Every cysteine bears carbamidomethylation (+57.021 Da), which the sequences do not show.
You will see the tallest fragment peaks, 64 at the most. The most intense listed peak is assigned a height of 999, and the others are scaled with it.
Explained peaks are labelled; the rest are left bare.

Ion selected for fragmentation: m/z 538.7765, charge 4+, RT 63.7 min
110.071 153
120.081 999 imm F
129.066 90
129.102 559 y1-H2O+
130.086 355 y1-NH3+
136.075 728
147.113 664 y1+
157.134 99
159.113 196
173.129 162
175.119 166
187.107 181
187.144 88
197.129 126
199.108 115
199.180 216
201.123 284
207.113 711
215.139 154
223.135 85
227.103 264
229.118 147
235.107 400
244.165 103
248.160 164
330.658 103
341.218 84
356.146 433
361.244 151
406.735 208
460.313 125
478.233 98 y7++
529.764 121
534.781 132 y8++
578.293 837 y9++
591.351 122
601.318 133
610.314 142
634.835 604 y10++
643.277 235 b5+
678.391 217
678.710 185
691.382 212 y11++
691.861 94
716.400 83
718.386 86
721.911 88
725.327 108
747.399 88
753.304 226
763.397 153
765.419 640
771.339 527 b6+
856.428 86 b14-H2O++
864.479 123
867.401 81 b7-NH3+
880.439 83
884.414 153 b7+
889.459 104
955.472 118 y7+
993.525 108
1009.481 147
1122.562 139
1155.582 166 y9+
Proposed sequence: NNREEQIISLFRDNFEK, probability 0.90
Modifications: none; Chemical formula: C93H146N28O31; Theoretical neutral mass: 2151.0709 Da; Bonds covered: 7 of 16; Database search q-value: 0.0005; Protein: Endoribonuclease LACTB2 (Lactb2, Q99KR3); Residues: 218-234; Residues whose order the peaks leave open: N1-E5, F11-E16
Likely interfering peptide: SFYPEEVSSMVLTK (3+), giving 235.107 (b2+); 248.160 (y2+); 361.244 (y3+); 460.313 (y4+); 591.351 (y5+); 753.304 (b6+); 765.419 (y7+); 993.525 (y9+)

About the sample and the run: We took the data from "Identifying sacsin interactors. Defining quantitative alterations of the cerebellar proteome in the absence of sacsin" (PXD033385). Species listed for the study: Homo sapiens and Mus musculus. Sample conditions: strain: C57BL/6; material: cerebellum; genotype: Sacs knockout; extract: whole tissue lysate (8 M urea); method: Orbitrap Exploris 480. Digestion protease: trypsin. For these spectra the fragmentation method was HCD.